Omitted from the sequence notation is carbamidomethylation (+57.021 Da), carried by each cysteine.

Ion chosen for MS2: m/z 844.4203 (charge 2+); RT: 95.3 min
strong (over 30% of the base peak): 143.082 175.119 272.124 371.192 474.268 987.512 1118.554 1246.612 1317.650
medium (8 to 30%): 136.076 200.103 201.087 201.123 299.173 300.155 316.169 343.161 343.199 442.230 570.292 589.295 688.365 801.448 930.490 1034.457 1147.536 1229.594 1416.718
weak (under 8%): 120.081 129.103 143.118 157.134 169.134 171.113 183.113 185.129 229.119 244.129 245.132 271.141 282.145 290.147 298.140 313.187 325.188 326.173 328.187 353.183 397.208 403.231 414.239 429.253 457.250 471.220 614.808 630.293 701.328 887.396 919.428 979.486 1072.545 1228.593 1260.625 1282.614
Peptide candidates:
1. AAEVAQMGEIVDALDR (0.99)
PTMs: none
Share of listed intensity explained: 83%
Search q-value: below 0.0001
From protein: Uncharacterized protein (Pden_1882, A1B383)
Protein positions: 140-155
Taxon: Paracoccus denitrificans
Observed mass: 1686.826 Da
Order not shown by the fragments: none
Marked peaks: y9 (987.512), b3 (272.124), y10 (1118.554), y12 (1317.650), b2 (143.082), y11 (1246.612), y4 (474.268), y1 (175.119), b4 (371.192), y6 (688.365), y7 (801.448), y5 (589.295), b5 (442.230), y11-NH3 (1229.594), a4 (343.199), internal-VAQ (299.173), y8 (930.490), internal-AEV (300.155), internal-AQ (200.103), b6 (570.292), internal-EV-CO (201.123), y13 (1416.718), internal-AE (201.087), y2 (290.147), a5 (414.239), internal-EV (229.119), b7 (701.328), y3 (403.231), internal-IVD (328.187), b4-H2O (353.183), y11-H2O (1228.593), internal-VA (171.113), a3 (244.129), internal-AL (185.129), internal-AL-CO (157.134), y11-H2O++ (614.808), internal-AEV-H2O (282.145), internal-VA-CO (143.118), b9 (887.396)

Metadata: The sample comes from Paracoccus denitrificans PD1222. Sample details: strain: PD1222; material: cells; time: mid-exponential phase; extract: SDS lysate, tryptic peptides (SP3). The protein sample was treated with trypsin for digestion. The data come from Q Exactive.